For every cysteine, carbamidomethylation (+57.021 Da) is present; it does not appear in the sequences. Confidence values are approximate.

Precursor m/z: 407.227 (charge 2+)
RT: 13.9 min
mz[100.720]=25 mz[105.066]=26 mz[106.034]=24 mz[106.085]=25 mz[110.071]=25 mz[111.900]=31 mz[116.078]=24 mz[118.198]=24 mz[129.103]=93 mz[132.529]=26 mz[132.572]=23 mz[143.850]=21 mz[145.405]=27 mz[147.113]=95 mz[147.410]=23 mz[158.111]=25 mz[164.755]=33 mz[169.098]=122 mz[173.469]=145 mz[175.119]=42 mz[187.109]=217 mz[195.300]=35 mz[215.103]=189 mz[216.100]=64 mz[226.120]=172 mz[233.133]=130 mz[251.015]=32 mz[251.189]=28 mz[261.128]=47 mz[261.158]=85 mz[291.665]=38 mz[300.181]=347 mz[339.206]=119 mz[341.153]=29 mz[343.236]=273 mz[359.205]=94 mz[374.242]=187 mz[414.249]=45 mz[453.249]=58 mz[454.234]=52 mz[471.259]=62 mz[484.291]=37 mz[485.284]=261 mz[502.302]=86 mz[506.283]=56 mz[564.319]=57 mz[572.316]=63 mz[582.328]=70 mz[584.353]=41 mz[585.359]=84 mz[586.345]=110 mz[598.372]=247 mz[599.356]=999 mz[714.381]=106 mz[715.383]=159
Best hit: VDPQLNK
Match confidence: 99%
Calculated mass: 812.4392 Da | Intensity explained: 53% | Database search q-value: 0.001 | Measured neutral mass: 812.439 Da
Matched peaks:
599.356: y5
300.181: y5^2
187.109: a2
215.103: b2
374.242: y3
226.120: internal-PQ
339.206: internal-PQL
714.381: y6
147.113: y1
129.103: y1-H2O
502.302: y4
261.158: y2
582.328: y5-NH3
453.249: internal-PQLN
454.234: internal-DPQL
291.665: y5-NH3^2
484.291: y4-H2O

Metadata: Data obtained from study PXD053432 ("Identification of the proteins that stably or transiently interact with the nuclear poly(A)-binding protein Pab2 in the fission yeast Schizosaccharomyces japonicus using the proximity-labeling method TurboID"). Species sampled: Schizosaccharomyces japonicus. enzyme=trypsin. Instrument and fragmentation method: Orbitrap Fusion, HCD.